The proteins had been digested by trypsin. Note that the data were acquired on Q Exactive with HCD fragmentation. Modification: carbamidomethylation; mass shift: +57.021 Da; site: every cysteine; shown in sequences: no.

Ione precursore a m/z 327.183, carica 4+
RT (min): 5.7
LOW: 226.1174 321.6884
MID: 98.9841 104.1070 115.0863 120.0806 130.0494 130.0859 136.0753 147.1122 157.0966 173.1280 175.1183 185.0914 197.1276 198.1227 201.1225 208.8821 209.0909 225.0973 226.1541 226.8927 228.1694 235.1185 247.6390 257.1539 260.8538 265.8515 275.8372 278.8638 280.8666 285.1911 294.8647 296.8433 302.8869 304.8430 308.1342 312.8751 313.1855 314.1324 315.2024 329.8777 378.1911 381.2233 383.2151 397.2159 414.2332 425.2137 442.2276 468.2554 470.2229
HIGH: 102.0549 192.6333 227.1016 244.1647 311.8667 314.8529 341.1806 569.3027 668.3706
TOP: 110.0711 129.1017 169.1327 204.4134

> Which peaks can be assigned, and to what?
102.05 imm(E), 110.07 imm(H), 129.10 y1-H2O, 130.09 y1-NH3, 147.11 y1, 226.12 y4-NH3 2+, 226.15 y2-H2O, 228.17 b2, 244.16 y2, 313.19 int KSP, 314.13 int SPE, 315.20 b3, 381.22 y3, 383.22 y7 2+, 425.21 int VTSH, 442.23 int KSPE, 468.26 y4, 569.30 y5, 668.37 y6

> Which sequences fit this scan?
VKSPEPVTSHPK
Probability: 0.99
Competing matches: nothing close